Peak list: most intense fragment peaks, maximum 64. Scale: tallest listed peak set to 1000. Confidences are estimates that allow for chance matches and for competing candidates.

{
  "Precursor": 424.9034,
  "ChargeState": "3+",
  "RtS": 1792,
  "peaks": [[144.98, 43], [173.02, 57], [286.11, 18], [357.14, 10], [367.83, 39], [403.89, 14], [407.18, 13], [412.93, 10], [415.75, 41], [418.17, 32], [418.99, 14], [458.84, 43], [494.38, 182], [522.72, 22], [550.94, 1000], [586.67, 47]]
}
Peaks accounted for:
m/z 144.98: a2
m/z 173.02: b2
m/z 286.11: b3
m/z 357.14: b4
m/z 367.83: y10+++
m/z 458.84: y8++
m/z 494.38: y9++
m/z 550.94: y10++
m/z 586.67: y11++
Proposed peptides: {"TALAANREDLAK": 0.90}
Modifications: none
Formula: C53H93N17O19
Calculated monoisotopic mass: 1271.6834 Da
Error: +3.9 ppm
Bond coverage: 4 of 11
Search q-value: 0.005
Taxon: Acidithiobacillus caldus
Measured neutral mass: 1271.688 Da

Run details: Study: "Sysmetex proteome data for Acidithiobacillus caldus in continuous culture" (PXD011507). The sample was obtained from Acidithiobacillus caldus. Experimental condition: strain: DSM 8584; genome: GCF_000175575.2; setting: axenic continuous culture, 38 °C; medium: Mackintosh basal salt medium with 5 mM potassium tetrathionate, pH 2.0. Peptides were generated by digestion with trypsin. Instrument: LTQ Orbitrap Elite (fragmentation by CID). Fragment masses are of low resolution, good to about 0.5 m/z.